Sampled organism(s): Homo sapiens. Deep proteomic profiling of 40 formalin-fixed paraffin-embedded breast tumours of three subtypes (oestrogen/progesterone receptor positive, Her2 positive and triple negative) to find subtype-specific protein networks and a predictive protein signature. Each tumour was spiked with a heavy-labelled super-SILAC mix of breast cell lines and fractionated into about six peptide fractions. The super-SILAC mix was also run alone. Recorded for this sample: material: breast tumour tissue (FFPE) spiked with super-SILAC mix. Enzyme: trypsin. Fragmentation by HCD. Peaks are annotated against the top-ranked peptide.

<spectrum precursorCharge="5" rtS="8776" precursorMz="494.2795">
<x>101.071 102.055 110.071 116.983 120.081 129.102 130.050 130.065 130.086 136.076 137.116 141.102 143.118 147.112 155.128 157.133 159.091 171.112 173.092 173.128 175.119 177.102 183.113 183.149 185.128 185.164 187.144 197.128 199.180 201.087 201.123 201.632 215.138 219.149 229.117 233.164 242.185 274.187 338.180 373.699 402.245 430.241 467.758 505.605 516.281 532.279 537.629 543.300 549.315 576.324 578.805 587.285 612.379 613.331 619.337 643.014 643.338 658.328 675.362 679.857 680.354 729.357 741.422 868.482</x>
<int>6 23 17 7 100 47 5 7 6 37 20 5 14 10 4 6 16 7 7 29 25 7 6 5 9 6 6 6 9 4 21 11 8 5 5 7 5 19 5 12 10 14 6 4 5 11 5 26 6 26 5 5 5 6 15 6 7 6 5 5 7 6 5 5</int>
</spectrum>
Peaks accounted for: {"175.119": "y1 +R", "201.632": "y3++ +RA", "338.180": "y6++ +ASD", "373.699": "y7++ +A", "430.241": "y8++ +L", "679.857": "y12++", "505.605": "y13+++ +R", "543.300": "y14+++ +L", "576.324": "y15+++ +V", "619.337": "y16+++ +E", "643.014": "y17+++ +A", "242.185": "b2 +LK", "587.285": "y5-NH3", "658.328": "y6-NH3", "729.357": "y7-NH3", "141.102": "b3-H2O++", "101.071": "imm(Q)", "102.055": "imm(E)", "680.354": "y12++ isotope"}
First choice: LKGLEAEVLRLQEELAASDRAR
Probability correct: 0.99
Alternatives: nothing close
Elemental formula: C105H183N33O35
Theoretical neutral mass: 2466.3554 Da
Precursor mass error: +2.3 ppm
Bonds covered: 12 of 21
Observed mass: 2466.361 Da
Order not fixed by the main ion series: L1-K2, G3-E5, L11-E14, A17-D19, R20-A21